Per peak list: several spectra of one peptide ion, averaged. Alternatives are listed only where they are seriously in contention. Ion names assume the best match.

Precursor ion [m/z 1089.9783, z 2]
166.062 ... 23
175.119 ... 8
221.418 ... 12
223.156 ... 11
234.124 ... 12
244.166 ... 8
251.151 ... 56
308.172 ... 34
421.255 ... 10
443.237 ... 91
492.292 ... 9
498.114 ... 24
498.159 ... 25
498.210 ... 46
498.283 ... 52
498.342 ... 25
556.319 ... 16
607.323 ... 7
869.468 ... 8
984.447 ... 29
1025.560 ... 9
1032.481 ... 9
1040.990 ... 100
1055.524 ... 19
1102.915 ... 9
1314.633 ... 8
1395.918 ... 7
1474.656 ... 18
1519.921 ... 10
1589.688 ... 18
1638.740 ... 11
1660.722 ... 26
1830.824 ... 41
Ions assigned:
| m/z | ion |
|---|---|
| 175.119 | y1 |
| 443.237 | y4 |
| 556.319 | y5 |
| 251.151 | b2 |
| 308.172 | b3 |
| 421.255 | b4 |
| 492.292 | b5 |
| 607.323 | b6 |
| 869.468 | y8-H3PO4 |
| 1055.524 | y10-H3PO4 |
| 1314.633 | y12-H3PO4 |
| 1474.656 | y13-H3PO4 |
| 1589.688 | y14-H3PO4 |
| 1660.722 | y15-H3PO4 |
| 1830.824 | y17-H3PO4 |
| 984.447 | y18-H3PO4++ |
| 1638.740 | b15-H3PO4 |
| 223.156 | a2 |
| 1040.990 | p-H3PO4++ |
Plausible peptides:
1) IHGLADC[+57.0215]MQGEMIS[+79.9663]LPGNR: 99%
Modified residues: carbamidomethylation on C7 and phosphorylation on S14; Theoretical neutral mass: 2177.9421 Da; Share of listed intensity explained: 66%; Protein: ATP synthase subunit alpha (atpA, P0ABB0); Species: Escherichia coli; Order not fixed by the main ion series: I1-H2, C7-S14, P16-N18

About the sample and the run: The sample was sourced from Escherichia coli. The method of fragmentation was HCD.